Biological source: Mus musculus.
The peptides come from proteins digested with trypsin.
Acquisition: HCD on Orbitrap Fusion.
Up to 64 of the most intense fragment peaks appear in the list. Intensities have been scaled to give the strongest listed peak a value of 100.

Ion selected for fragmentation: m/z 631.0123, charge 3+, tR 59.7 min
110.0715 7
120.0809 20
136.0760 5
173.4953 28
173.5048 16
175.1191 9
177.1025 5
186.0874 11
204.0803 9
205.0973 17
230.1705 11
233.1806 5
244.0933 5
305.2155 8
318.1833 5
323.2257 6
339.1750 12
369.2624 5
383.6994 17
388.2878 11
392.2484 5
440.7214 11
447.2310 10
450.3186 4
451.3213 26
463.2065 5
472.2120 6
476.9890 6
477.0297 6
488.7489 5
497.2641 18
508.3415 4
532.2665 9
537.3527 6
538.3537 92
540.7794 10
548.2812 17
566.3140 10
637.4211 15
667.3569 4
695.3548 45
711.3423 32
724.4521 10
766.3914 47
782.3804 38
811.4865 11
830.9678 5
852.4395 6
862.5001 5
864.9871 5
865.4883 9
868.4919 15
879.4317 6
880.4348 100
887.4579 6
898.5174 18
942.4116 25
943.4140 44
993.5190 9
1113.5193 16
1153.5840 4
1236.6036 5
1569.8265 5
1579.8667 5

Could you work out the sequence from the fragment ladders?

The precursor is at m/z 631.0123, its charge is 3+, and its neutral mass is 1890.015 Da.

The y ions, taken from the C-terminus, build up from water plus a proton (19.018):
y1 451.3213: +432.3035 = K(+304.21)
y2 538.3537: +87.0324 = S
y3 637.4211: +99.0674 = V
y4 724.4521: +87.0310 = S
y5 811.4865: +87.0344 = S
y6 898.5174: +87.0309 = S
Between the last y ion and the whole peptide (MH+): 992.50 = a stretch that the mass alone does not identify

b series read N-terminus first; origin at a proton (1.007):
b1 392.2484: +391.2411 = S with the terminal +304.21
b3 566.3140: +174.0656 = a gap consistent with S + S
b4 695.3548: +129.0408 = E
b5 766.3914: +71.0366 = A
b6 880.4348: +114.0434 = N
b7 993.5190: +113.0842 = L/I

These singly charged ions give only part of the sequence: (tmtpro)-S[gap 174.0656]EANLSSSVSK(tmtpro). Mass does not tell L from I, so L stands for either.

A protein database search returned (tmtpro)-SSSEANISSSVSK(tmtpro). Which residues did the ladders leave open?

SS accounts for the 174.0656 gap (calc. 174.064).
Peptide mass: 1890.019 Da (calculated).

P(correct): 0.99
Explained peaks: [(451.3213, "y(1)"), (538.3537, "y(2)"), (637.4211, "y(3)"), (724.4521, "y(4)"), (811.4865, "y(5)"), (898.5174, "y(6)"), (392.2484, "b(1)"), (566.3140, "b(3)"), (695.3548, "b(4)"), (766.3914, "b(5)"), (880.4348, "b(6)"), (993.5190, "b(7)"), (1236.6036, "b(10)-H2O"), (667.3569, "a(4)"), (852.4395, "a(6)"), (186.0874, "internal AN"), (305.2155, "whole tag")]